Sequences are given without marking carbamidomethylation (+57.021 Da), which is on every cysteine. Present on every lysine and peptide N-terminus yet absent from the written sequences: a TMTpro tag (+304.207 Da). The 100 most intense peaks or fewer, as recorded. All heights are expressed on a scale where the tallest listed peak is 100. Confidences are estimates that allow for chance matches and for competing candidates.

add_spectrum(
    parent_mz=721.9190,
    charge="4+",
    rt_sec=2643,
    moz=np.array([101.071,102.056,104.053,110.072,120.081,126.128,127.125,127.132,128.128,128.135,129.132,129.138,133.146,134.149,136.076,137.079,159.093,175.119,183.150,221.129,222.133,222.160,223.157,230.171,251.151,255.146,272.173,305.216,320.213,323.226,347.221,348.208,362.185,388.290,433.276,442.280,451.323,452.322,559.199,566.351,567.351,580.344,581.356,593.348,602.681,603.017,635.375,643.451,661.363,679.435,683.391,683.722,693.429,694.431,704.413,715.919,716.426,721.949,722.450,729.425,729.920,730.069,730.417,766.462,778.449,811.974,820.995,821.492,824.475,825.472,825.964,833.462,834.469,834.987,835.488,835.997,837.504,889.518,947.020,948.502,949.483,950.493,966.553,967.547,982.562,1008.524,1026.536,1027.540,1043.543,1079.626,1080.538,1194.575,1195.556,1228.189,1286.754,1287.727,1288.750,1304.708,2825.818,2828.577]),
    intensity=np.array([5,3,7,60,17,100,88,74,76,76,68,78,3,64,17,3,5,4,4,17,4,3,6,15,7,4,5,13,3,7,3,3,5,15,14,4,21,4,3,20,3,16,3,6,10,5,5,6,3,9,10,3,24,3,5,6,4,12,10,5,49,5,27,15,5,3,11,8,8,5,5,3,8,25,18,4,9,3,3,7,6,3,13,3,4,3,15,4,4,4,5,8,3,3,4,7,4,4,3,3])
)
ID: QFLMSDKPLHLEASLDK, probability 99%
Mods: only the fixed ones; Chemical formula: C112[13C]21H217N25[15N]6O36S; Theoretical neutral mass: 2883.6350 Da; Backbone bonds with an ion: 15 of 16; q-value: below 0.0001; From protein: Beta-arrestin-1 (Arrb1, Q8BWG8); Species: Mus musculus; Residues the ladder does not order: S5-D6
Peaks accounted for: {"101.071": "imm(Q)", "102.056": "imm(E)", "104.053": "imm(M)", "110.072": "imm(H)", "120.081": "imm(F)", "126.128": "reporter ion", "127.125": "reporter ion", "127.132": "reporter ion", "128.128": "reporter ion", "128.135": "reporter ion", "129.132": "reporter ion", "129.138": "reporter ion", "133.146": "reporter ion", "134.149": "reporter ion", "223.157": "internal LH-CO", "251.151": "internal LH", "305.216": "cleaved tag", "433.276": "b1", "451.323": "y1", "566.351": "y2", "567.351": "y2 M+1", "580.344": "b2", "602.681": "b10(3+)", "603.017": "b10(3+) M+1", "635.375": "internal SDK", "643.451": "internal KPL", "679.435": "y3", "683.391": "b12(3+)", "683.722": "b12(3+) M+1", "693.429": "b3", "694.431": "b3 M+1", "729.920": "b7(2+)", "730.417": "b7(2+) M+1", "766.462": "y4", "778.449": "b8(2+)", "824.475": "b4", "825.472": "b4 M+1", "834.987": "b9(2+)", "835.488": "b9(2+) M+1", "835.997": "b9(2+) M+2", "837.504": "y5", "966.553": "y6", "1008.524": "b6-H2O", "1026.536": "b6", "1027.540": "b6 M+1", "1079.626": "y7"}

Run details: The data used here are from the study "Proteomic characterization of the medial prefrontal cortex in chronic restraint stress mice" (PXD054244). Sample species: Mus musculus. Sample conditions: material: medial prefrontal cortex. Proteins were subjected to digestion with trypsin. The instrument was Orbitrap Fusion Lumos.